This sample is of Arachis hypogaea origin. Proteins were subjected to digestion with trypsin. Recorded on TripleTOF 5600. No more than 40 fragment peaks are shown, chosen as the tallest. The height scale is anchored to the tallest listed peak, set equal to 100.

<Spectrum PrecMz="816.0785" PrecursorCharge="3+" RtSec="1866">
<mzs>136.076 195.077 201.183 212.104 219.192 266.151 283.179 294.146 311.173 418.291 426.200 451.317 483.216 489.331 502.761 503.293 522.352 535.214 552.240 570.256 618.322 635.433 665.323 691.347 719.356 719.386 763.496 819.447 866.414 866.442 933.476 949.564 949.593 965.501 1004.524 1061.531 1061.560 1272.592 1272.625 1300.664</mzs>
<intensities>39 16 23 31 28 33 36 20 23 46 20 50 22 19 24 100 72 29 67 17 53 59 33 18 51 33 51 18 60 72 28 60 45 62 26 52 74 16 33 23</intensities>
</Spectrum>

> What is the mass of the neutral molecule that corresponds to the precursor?
That works out to 2445.214 Da: (m/z − 1.00728) × 3.

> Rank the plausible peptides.
#1 (itraq8)-IANDTNAGLGSYVFTN(deam)SIQR | 95%

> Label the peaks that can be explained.
503.293 = y4 | 618.322 = y5 +N(deam) | 719.356 = y6 +T | 866.442 = y7 +F | 965.501 = y8 +V | 1272.625 = y11 +GSY | 418.291 = b1 +(itraq8)-I | 489.331 = b2 +A | 819.447 = b5 +NDT | 1004.524 = b7 +NA | 1061.560 = b8 +G | 1300.664 = b11-H2O | 136.076 = imm. Y

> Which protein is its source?
Succinate-semialdehyde dehydrogenase (Ahy_A07g035935, A0A445CEU3), residues 459 to 478.

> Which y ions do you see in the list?
y4, y5, y6, y7, y8 and y11.

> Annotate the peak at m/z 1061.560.
The peak at m/z 1061.560 is assigned to b8, which represents the first 8 residues (IANDTNAG), charge 1+.